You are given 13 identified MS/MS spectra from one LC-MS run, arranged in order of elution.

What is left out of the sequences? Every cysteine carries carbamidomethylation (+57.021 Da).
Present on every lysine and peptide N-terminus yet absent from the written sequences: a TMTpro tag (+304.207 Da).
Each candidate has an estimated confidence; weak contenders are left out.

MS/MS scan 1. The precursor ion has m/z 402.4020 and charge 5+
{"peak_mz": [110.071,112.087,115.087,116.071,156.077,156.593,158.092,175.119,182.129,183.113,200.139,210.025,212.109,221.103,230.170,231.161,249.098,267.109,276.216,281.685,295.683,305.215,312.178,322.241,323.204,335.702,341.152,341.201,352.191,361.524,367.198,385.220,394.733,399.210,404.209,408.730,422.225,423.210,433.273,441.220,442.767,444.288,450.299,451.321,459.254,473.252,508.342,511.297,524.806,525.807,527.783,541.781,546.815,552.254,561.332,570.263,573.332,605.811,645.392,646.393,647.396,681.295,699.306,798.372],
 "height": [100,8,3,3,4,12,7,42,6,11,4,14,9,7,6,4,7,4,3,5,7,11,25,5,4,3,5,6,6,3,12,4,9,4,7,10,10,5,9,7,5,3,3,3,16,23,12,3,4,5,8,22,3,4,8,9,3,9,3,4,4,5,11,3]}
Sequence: REPEEHQVEEEHR [0.99]
Formula: C77[13C]7H131N25[15N]2O30 | Calculated mass: 2006.9731 Da | Error: +0.3 ppm | Bond coverage: 11 of 12 | From protein: Golgi integral membrane protein 4 (GOLIM4, O00461)
Peaks accounted for: 110.071 (imm H), 175.119 (y(1)), 312.178 (y(2)), 473.252 (b(5)^2+), 541.781 (b(6)^2+), 156.593 (y(2)^2+), 699.306 (y(5)), 305.215 (tag ion), 408.730 (b(4)^2+), 212.109 (y(3)-H2O^2+), 570.263 (y(4)), 605.811 (b(7)^2+), 112.087 (imm R-NH3), 158.092 (y(1)-NH3), 249.098 (internal EH-H2O), 404.209 (b(7)^3+), 441.220 (y(3)), 295.683 (b(2)^2+), 681.295 (y(5)-H2O), 341.152 (y(5)-H2O^2+), 423.210 (y(3)-H2O), 267.109 (internal EH), 231.161 (b(1)^2+), 552.254 (y(4)-H2O), 361.524 (b(6)^3+), 798.372 (y(6)), 573.332 (b(2)-NH3)

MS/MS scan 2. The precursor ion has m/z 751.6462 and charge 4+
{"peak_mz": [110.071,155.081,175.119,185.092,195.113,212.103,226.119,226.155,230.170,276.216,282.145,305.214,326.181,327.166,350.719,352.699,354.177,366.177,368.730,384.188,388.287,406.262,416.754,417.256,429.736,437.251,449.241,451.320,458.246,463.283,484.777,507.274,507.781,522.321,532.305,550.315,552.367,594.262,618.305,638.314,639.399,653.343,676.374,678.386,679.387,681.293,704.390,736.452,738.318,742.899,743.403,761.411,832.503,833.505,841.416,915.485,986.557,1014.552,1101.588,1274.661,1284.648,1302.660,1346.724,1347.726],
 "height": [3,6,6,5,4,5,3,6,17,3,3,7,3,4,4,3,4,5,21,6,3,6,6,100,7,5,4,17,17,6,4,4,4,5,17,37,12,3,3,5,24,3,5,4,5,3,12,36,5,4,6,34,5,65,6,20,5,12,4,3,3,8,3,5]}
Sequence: TGSPGGPGVSGGSPAGGAGGGSSGLPPSTK [0.90]
Formula: C114[13C]14H209N33[15N]4O45 | Calculated mass: 3002.5554 Da | Error: +0.1 ppm | Bond coverage: 14 of 29 | From protein: Cytoplasmic dynein 1 light intermediate chain 1 (DYNC1LI1, Q9Y6G9)
Peaks accounted for: 417.256 (y(5)^2+), 833.505 (y(5)), 550.315 (b(3)), 736.452 (y(4)), 761.411 (b(6)), 639.399 (y(3)), 368.730 (y(4)^2+), 915.485 (b(8)), 451.320 (y(1)), 532.305 (b(3)-H2O), 552.367 (y(2)), 704.390 (b(5)), 1014.552 (b(9)), 1302.660 (b(13)), 305.214 (tag ion), 155.081 (internal PG), 743.403 (b(6)-H2O), 406.262 (b(1)), 463.283 (b(2)), 212.103 (internal PGG), 185.092 (internal SP), 986.557 (a(9)), 366.177 (internal PGGPG), 522.321 (a(3)), 354.177 (internal PAGGA), 1101.588 (b(10)), 195.113 (internal PP), 1284.648 (b(13)-H2O), 1274.661 (a(13)), 282.145 (internal PPS), 226.119 (internal PAG)

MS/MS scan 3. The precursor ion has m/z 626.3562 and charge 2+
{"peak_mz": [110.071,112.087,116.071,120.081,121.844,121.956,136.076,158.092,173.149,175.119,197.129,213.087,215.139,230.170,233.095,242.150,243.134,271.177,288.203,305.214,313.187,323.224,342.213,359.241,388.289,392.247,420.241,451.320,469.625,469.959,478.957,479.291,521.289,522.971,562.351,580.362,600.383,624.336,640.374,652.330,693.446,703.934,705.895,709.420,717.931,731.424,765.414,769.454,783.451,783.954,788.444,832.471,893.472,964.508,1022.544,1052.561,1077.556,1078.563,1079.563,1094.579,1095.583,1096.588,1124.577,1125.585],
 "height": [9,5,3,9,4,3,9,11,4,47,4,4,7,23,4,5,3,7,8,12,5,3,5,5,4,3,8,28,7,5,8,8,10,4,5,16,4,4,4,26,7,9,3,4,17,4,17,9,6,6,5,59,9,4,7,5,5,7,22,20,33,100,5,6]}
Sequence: DTMLQALR [0.99]
Formula: C47[13C]7H95N13[15N]2O16S | Calculated mass: 1250.6977 Da | Error: +0.1 ppm | Bond coverage: 7 of 7 | From protein: Stalled ribosome sensor GCN1 (GCN1, Q92616)
Peaks accounted for: 832.471 (y(7)), 175.119 (y(1)), 652.330 (b(3)), 765.414 (b(4)), 305.214 (tag ion), 158.092 (y(1)-NH3), 521.289 (b(2)), 893.472 (b(5)), 420.241 (b(1)), 288.203 (y(2)), 271.177 (y(2)-NH3), 359.241 (y(3)), 313.187 (internal LQA), 112.087 (imm R-NH3), 342.213 (y(3)-NH3), 964.508 (b(6)), 731.424 (y(6)), 600.383 (y(5)), 624.336 (a(3)), 392.247 (a(1))

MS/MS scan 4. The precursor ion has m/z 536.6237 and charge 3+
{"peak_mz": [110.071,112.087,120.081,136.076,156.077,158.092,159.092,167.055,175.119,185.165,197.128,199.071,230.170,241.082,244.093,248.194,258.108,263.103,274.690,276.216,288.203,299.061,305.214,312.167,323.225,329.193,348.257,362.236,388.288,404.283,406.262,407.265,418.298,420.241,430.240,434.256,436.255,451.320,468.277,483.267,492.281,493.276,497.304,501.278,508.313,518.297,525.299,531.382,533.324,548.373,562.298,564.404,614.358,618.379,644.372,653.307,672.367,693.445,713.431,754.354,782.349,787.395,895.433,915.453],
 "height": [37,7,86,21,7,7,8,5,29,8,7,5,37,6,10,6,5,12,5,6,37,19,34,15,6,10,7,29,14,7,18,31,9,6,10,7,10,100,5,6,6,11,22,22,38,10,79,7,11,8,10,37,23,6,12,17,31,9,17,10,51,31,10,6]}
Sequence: MGCEIVIATPGR [0.99]
Formula: C62[13C]7H119N17[15N]2O20S2 | Calculated mass: 1606.8496 Da | Error: -0.2 ppm | Bond coverage: 10 of 11 | From protein: Probable ATP-dependent RNA helicase DDX23 (DDX23, Q9BUQ8)
Peaks accounted for: 782.349 (b(4)), 305.214 (tag ion), 175.119 (y(1)), 614.358 (y(6)), 501.278 (y(5)), 713.431 (y(7)), 653.307 (b(3)), 312.167 (y(3)-NH3), 493.276 (b(2)), 754.354 (a(4)), 895.433 (b(5)), 436.255 (b(1)), 329.193 (y(3)), 430.240 (y(4)), 158.092 (y(1)-NH3), 112.087 (imm R-NH3), 483.267 (y(5)-H2O)
Another precursor seems to contribute: GYFDQELK (3+), giving 451.320 (y(1)), 525.299 (b(2)), 564.404 (y(2)), 672.367 (b(3)), 693.445 (y(3)), 787.395 (b(4)), 915.453 (b(5))

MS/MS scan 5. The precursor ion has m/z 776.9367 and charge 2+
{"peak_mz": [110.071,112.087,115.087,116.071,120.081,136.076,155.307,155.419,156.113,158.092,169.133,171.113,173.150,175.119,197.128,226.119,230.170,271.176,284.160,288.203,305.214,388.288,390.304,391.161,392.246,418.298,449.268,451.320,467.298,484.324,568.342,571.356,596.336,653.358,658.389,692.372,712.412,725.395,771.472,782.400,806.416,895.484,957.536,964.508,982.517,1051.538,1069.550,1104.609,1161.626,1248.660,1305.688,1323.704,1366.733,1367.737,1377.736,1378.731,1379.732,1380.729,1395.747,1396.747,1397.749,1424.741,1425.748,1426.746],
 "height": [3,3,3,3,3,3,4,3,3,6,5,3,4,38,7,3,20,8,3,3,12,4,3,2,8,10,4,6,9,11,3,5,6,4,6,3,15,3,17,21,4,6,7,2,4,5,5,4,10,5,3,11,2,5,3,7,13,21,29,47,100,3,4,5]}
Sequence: SGFGEISSPVIR [0.99]
Formula: C63[13C]7H114N16[15N]2O21 | Calculated mass: 1551.8581 Da | Error: +0.5 ppm | Bond coverage: 10 of 11 | From protein: Nuclear pore complex protein Nup107 (NUP107, P57740)
Peaks accounted for: 175.119 (y(1)), 782.400 (b(5)), 771.472 (y(7)), 305.214 (tag ion), 484.324 (y(4)), 1161.626 (y(11)), 467.298 (y(4)-NH3), 271.176 (y(2)-NH3), 392.246 (b(1)), 957.536 (y(9)), 895.484 (b(6)), 158.092 (y(1)-NH3), 596.336 (b(3)), 658.389 (y(6)), 1069.550 (b(8)), 571.356 (y(5)), 1051.538 (b(8)-H2O), 653.358 (b(4)), 982.517 (b(7)), 449.268 (b(2)), 1104.609 (y(10)), 120.081 (imm F), 112.087 (imm R-NH3), 288.203 (y(2)), 284.160 (internal SPV), 568.342 (a(3)), 964.508 (b(7)-H2O), 391.161 (internal GFGE)

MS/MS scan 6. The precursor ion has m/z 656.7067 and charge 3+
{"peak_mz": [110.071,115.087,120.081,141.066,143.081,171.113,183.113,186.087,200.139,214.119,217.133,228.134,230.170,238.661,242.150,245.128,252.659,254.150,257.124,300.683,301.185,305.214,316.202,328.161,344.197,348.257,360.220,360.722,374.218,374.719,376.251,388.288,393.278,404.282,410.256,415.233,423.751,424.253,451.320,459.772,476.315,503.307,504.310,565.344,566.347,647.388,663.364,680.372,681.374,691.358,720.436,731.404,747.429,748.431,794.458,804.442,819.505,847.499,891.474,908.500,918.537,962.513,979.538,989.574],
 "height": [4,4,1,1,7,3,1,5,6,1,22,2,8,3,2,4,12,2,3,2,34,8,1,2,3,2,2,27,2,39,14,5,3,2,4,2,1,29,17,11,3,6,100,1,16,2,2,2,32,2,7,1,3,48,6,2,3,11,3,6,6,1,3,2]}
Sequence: AQPFVAAANIDDK [0.99]
Formula: C76[13C]14H144N18[15N]4O26 | Calculated mass: 1967.0973 Da | Error: +0.5 ppm | Bond coverage: 11 of 12
Peaks accounted for: 504.310 (b(2)), 748.431 (b(4)), 681.374 (y(3)), 217.133 (internal PF-CO), 451.320 (y(1)), 566.347 (y(2)), 376.251 (b(1)), 847.499 (b(5)), 305.214 (tag ion), 143.081 (internal AA), 720.436 (a(4)), 794.458 (y(4)), 200.139 (internal NI-CO), 918.537 (b(6)), 908.500 (y(5)), 186.087 (internal AN), 245.128 (internal PF), 115.087 (internal AA-CO), 171.113 (internal VA), 476.315 (a(2)), 344.197 (internal PFV), 257.124 (internal AAN), 819.505 (a(5)), 979.538 (y(6)), 891.474 (y(5)-NH3), 663.364 (y(3)-H2O), 989.574 (b(7)), 415.233 (internal PFVA), 348.257 (a(1)), 228.134 (internal NI), 242.150 (internal VAA), 328.161 (internal AAAN), 120.081 (imm F), 214.119 (internal AAA), 962.513 (y(6)-NH3), 731.404 (b(4)-NH3)

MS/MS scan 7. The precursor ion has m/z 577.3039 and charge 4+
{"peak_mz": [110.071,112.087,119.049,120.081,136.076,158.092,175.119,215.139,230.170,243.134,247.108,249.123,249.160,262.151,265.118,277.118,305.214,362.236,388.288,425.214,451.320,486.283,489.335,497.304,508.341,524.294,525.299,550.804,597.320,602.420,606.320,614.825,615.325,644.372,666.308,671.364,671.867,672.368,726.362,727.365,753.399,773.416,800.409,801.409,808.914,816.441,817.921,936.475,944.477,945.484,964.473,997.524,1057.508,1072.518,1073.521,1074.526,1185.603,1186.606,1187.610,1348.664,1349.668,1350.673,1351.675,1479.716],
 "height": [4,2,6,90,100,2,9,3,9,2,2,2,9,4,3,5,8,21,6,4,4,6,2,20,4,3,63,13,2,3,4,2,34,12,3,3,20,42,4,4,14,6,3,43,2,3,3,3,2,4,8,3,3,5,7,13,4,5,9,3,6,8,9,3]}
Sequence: GYFEYIEENKYSR [0.99]
Formula: C94[13C]14H158N20[15N]4O31 | Calculated mass: 2305.1876 Da | Error: -0.5 ppm | Bond coverage: 11 of 12 | From protein: Heterogeneous nuclear ribonucleoprotein U (HNRNPU, Q00839)
Peaks accounted for: 136.076 (imm Y), 120.081 (imm F), 525.299 (b(2)), 801.409 (b(4)), 672.368 (b(3)), 615.325 (y(7)^2+), 362.236 (b(1)), 671.867 (y(8)^2+), 497.304 (a(2)), 753.399 (y(9)^2+), 550.804 (y(6)^2+), 644.372 (a(3)), 175.119 (y(1)), 964.473 (b(5)), 305.214 (tag ion), 773.416 (a(4)), 486.283 (y(5)^2+), 277.118 (internal FE), 425.214 (y(3)), 606.320 (y(7)-H2O^2+), 262.151 (y(2)), 936.475 (a(5)), 215.139 (internal IE-CO), 817.921 (y(10)^2+), 243.134 (internal IE), 249.123 (internal FE-CO), 158.092 (y(1)-NH3), 808.914 (y(10)-H2O^2+), 112.087 (imm R-NH3)

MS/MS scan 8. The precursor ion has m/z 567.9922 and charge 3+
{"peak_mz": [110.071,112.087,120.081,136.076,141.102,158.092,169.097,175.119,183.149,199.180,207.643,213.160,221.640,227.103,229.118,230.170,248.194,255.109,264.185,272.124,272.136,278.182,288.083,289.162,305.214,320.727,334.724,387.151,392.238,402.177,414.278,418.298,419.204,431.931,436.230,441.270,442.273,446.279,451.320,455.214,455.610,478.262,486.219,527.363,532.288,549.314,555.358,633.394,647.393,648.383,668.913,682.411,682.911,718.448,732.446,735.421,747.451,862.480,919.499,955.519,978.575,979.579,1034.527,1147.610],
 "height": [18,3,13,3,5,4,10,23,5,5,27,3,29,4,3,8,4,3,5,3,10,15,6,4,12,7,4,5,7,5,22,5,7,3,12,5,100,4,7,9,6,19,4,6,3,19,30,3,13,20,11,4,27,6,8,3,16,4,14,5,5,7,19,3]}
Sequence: HLIDGDVVLFNR [0.99]
Formula: C71[13C]7H125N19[15N]2O21 | Calculated mass: 1700.9534 Da | Error: +0.8 ppm | Bond coverage: 11 of 11 | From protein: DNA-directed RNA polymerase III subunit RPC1 (POLR3A, O14802)
Peaks accounted for: 442.273 (b(1)), 555.358 (b(2)), 221.640 (b(1)^2+), 175.119 (y(1)), 414.278 (a(1)), 648.383 (y(5)), 478.262 (b(6)^2+), 549.314 (y(4)), 1034.527 (y(9)), 110.071 (imm H), 747.451 (y(6)), 278.182 (b(2)^2+), 919.499 (y(8)), 120.081 (imm F), 305.214 (tag ion), 436.230 (y(3)), 272.136 (y(2)-NH3), 392.238 (b(4)^2+), 419.204 (y(3)-NH3), 527.363 (a(2)), 288.083 (internal DGD), 387.151 (internal DGDV), 955.519 (b(6)), 289.162 (y(2)), 158.092 (y(1)-NH3), 334.724 (b(3)^2+), 862.480 (y(7)), 112.087 (imm R-NH3), 1147.610 (y(10)), 532.288 (y(4)-NH3), 213.160 (internal VL), 272.124 (internal GDV), 229.118 (internal ID)

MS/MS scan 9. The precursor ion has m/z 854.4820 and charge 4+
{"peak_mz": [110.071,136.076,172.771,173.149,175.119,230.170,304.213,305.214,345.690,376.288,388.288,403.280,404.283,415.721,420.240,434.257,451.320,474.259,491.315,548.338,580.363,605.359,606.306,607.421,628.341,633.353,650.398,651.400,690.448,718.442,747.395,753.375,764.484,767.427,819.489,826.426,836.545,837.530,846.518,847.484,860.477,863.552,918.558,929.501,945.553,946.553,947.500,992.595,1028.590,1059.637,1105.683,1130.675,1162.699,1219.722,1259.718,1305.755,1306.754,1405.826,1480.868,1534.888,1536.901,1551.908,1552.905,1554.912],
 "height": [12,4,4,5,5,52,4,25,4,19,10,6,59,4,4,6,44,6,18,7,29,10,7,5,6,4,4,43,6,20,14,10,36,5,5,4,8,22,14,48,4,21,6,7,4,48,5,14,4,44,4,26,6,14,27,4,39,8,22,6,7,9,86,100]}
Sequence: EAGAGGLSIAVEGPSKAEIAFEDRK [0.90]
Formula: C132[13C]21H251N33[15N]6O47 | Calculated mass: 3413.8976 Da | Error: +0.4 ppm | Bond coverage: 8 of 24 | From protein: Filamin-C (FLNC, Q14315)
Peaks accounted for: 451.320 (y(1)), 305.214 (tag ion), 747.395 (b(6)), 605.359 (a(4)), 929.501 (b(8)-H2O), 434.257 (b(1)), 607.421 (y(2)), 947.500 (b(8)), 860.477 (b(7)), 304.213 (y(2)^2+), 633.353 (b(4)), 1028.590 (y(13)^2+)

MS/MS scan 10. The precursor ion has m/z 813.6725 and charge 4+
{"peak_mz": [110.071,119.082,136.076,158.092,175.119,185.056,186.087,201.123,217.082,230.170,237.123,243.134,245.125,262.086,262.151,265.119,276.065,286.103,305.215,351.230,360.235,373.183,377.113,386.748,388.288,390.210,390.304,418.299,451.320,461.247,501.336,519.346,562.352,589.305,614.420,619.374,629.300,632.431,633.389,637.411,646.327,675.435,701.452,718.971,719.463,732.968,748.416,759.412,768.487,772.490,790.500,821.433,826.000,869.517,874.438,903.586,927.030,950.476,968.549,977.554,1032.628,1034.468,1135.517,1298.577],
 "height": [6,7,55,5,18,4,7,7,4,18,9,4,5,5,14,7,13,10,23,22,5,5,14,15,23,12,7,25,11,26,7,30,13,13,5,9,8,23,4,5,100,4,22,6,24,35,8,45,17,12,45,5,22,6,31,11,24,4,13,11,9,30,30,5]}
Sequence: LTISALEKADSDTYTCDIGQAQSR [0.99]
Formula: C125[13C]14H229N33[15N]4O49S | Calculated mass: 3250.6637 Da | Error: -0.9 ppm | Bond coverage: 23 of 23 | From protein: Obscurin (OBSCN, Q5VST9)
Peaks accounted for: 646.327 (y(6)), 136.076 (imm Y), 790.500 (b(5)), 759.412 (y(7)), 732.968 (b(8)^2+), 874.438 (y(8)), 1034.468 (y(9)), 519.346 (b(2)), 1135.517 (y(10)), 461.247 (y(4)), 418.299 (b(1)), 719.463 (b(4)), 927.030 (b(12)^2+), 305.215 (tag ion), 632.431 (b(3)), 826.000 (b(10)^2+), 701.452 (b(4)-H2O), 175.119 (y(1)), 768.487 (b(9)^2+), 377.113 (internal TCD), 262.151 (y(2)), 562.352 (internal EK), 589.305 (y(5)), 968.549 (b(13)-H2O^2+), 276.065 (internal CD), 772.490 (b(5)-H2O), 390.210 (y(3)), 977.554 (b(13)^2+), 903.586 (b(6)), 237.123 (internal TY-CO), 619.374 (internal KAD), 1032.628 (b(7)), 629.300 (y(6)-NH3), 748.416 (internal EKAD), 186.087 (internal GQ), 501.336 (b(2)-H2O), 265.119 (internal TY), 201.123 (internal IS), 390.304 (a(1)), 869.517 (b(11)^2+), 1298.577 (y(11)), 262.086 (internal TC), 373.183 (y(3)-NH3), 158.092 (y(1)-NH3), 245.125 (y(2)-NH3), 614.420 (b(3)-H2O), 243.134 (internal LE), 217.082 (internal DT), 633.389 (internal EKA), 675.435 (internal LEK)

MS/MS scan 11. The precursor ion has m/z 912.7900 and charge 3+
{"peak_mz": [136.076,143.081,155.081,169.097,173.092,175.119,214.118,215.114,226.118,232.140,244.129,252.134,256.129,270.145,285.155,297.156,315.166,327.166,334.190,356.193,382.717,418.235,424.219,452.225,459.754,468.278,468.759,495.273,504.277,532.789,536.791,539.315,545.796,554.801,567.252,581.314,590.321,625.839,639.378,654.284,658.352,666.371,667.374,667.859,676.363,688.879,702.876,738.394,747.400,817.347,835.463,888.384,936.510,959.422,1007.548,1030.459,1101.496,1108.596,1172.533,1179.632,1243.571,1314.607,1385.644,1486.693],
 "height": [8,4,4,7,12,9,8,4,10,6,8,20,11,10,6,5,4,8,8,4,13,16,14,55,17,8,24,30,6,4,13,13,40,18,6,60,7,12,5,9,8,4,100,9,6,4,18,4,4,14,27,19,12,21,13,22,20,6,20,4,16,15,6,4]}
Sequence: YAQPATATAATAAAAAAAAYSDGYGR [0.99]
Formula: C113[13C]7H183N31[15N]2O40 | Calculated mass: 2735.3476 Da | Error: +0.2 ppm | Bond coverage: 23 of 25 | From protein: RNA binding protein fox-1 homolog 2 (RBFOX2, O43251)
Peaks accounted for: 667.374 (b(3)), 452.225 (y(4)), 835.463 (b(5)), 1030.459 (y(10)), 959.422 (y(9)), 1172.533 (y(12)), 252.134 (internal PAT-H2O), 1101.496 (y(11)), 888.384 (y(8)), 1243.571 (y(13)), 1314.607 (y(14)), 817.347 (y(7)), 539.315 (b(2)), 1007.548 (b(7)), 936.510 (b(6)), 173.092 (internal AT), 226.118 (internal QP), 270.145 (internal PAT), 175.119 (y(1)), 654.284 (y(6)), 244.129 (internal ATA), 468.278 (b(1)), 136.076 (imm Y), 214.118 (internal AAA), 169.097 (internal PA), 1385.644 (y(15)), 1108.596 (b(8)), 567.252 (y(5)), 232.140 (y(2)), 285.155 (internal AAAA), 639.378 (a(3)), 297.156 (internal AQP), 747.400 (b(4)-NH3), 155.081 (internal AT-H2O), 143.081 (internal AA), 1179.632 (b(9)), 1486.693 (y(16)), 315.166 (internal ATAA), 215.114 (y(2)-NH3)

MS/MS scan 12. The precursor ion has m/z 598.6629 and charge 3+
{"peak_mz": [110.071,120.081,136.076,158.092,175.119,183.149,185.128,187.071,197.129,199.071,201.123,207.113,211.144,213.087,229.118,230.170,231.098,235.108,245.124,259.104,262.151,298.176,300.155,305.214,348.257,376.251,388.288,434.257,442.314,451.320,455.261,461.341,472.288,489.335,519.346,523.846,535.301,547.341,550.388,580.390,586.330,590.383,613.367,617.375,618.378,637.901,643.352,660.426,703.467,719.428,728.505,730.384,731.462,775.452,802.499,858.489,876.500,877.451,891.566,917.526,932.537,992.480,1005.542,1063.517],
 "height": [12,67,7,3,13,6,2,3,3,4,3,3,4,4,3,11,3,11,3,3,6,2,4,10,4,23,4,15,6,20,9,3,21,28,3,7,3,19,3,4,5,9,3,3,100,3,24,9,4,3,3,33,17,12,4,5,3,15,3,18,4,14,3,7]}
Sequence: ALEIADFSGNPLSR [0.99]
Formula: C73[13C]7H129N19[15N]2O25 | Calculated mass: 1792.9644 Da | Error: +1.4 ppm | Bond coverage: 12 of 13 | From protein: Protein scribble homolog (SCRIB, Q14160)
Peaks accounted for: 618.378 (b(3)), 120.081 (imm F), 730.384 (y(7)), 489.335 (b(2)), 643.352 (y(6)), 376.251 (b(1)), 472.288 (y(4)), 917.526 (b(6)), 731.462 (b(4)), 877.451 (y(8)), 992.480 (y(9)), 175.119 (y(1)), 235.108 (internal FS), 305.214 (tag ion), 455.261 (y(4)-NH3), 590.383 (a(3)), 1063.517 (y(10)), 183.149 (internal PL-CO), 262.151 (y(2)), 586.330 (y(5)), 802.499 (b(5)), 300.155 (internal IAD), 348.257 (a(1)), 703.467 (a(4)), 211.144 (internal PL), 245.124 (y(2)-NH3), 158.092 (y(1)-NH3), 259.104 (internal SGN), 461.341 (a(2)), 207.113 (internal FS-CO), 201.123 (internal LS), 187.071 (internal AD), 185.128 (internal IA), 298.176 (internal PLS)
Another precursor seems to contribute: ELLDTELDLYKK (4+), giving 451.320 (y(1)), 547.341 (b(2)), 660.426 (b(3)), 775.452 (b(4)), 876.500 (b(5)), 1005.542 (b(6))

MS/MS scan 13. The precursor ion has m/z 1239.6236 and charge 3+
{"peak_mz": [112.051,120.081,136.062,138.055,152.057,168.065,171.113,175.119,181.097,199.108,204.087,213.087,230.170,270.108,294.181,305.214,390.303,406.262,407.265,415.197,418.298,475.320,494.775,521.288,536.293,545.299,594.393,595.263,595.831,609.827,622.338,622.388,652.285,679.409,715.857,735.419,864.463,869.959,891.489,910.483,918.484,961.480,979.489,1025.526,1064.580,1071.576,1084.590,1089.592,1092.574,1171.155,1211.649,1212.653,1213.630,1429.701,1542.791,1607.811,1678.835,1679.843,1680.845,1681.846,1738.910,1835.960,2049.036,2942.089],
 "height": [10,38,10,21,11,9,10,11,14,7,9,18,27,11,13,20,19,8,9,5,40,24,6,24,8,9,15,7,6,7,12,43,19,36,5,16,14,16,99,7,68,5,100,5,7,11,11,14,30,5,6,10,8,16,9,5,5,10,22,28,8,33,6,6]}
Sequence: IGFGPDPTFSSCVPDPPVISEEKGPCYR [0.99]
Formula: C154[13C]14H256N36[15N]4O50S2 | Calculated mass: 3715.8512 Da | Error: -0.6 ppm | Bond coverage: 15 of 27 | From protein: Latent-transforming growth factor beta-binding protein 1 (LTBP1, Q14766)
Peaks accounted for: 891.489 (b(6)), 918.484 (y(13)^2+), 622.388 (b(3)), 418.298 (b(1)), 120.081 (imm F), 679.409 (b(4)), 1835.960 (y(13)), 475.320 (b(2)), 305.214 (tag ion), 390.303 (a(1)), 652.285 (y(5)), 213.087 (internal PD), 869.959 (y(12)^2+), 1429.701 (y(9)), 594.393 (a(3)), 1089.592 (b(8)), 181.097 (internal PT-H2O), 294.181 (internal PPV), 270.108 (internal GPD), 175.119 (y(1)), 1071.576 (b(8)-H2O), 1084.590 (y(6)), 171.113 (internal PT-CO), 1542.791 (y(10)), 407.265 (internal PPVI), 1738.910 (y(12)), 1213.630 (y(7)), 199.108 (internal PT), 595.263 (y(4))

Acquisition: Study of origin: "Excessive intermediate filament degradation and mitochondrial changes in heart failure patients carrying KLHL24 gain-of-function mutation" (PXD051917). The sample under study is from Homo sapiens. Proteolytic enzyme: trypsin. Instrument: Orbitrap Exploris 480 (fragmentation by HCD).